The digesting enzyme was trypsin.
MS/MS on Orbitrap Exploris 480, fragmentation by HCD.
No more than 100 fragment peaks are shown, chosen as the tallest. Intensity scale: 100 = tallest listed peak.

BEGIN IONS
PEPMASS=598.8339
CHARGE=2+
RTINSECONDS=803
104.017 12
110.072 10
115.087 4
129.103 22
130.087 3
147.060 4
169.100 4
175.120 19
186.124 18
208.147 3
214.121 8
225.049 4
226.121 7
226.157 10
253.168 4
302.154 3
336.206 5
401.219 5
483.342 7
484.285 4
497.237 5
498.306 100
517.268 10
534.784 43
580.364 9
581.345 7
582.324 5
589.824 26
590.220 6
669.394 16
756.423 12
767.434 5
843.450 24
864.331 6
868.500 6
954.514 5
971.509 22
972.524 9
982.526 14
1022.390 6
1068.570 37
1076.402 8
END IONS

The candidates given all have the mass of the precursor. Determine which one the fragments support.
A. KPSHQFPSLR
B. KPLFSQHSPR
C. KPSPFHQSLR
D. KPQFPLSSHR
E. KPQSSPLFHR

Which one? E, KPQSSPLFHR. The matched b and y ions number 5 for A, 5 for B, 5 for C, 6 for D and 8 for E.

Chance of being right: 99%
Annotated peaks: y1 175.120, y5 669.394, y6 756.423, y7 843.450, y8 971.509, y9 1068.570, y9(2+) 534.784, b2 226.157, b2-H2O 208.147, b3-H2O 336.206, precursor-H2O(2+) 589.824, int(PQ) 226.121, int(PQSSP) 497.237, immonium H 110.072